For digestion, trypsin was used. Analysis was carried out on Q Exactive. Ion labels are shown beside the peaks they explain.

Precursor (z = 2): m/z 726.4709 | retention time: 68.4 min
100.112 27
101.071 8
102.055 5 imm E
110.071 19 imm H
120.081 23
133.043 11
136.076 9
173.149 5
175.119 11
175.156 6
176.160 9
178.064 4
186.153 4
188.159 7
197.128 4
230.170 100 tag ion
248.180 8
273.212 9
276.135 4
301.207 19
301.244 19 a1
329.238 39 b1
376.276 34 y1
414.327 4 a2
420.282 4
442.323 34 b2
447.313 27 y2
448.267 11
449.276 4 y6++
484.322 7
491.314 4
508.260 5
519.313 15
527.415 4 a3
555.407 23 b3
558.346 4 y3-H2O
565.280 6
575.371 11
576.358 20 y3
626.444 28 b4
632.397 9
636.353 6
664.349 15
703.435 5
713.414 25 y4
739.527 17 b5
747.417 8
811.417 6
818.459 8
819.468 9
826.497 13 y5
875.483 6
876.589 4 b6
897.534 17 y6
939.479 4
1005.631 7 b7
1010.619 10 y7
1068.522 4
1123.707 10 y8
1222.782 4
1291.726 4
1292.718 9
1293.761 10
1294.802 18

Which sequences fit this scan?
(tmt)-VLIALHEAK(tmt) 0.99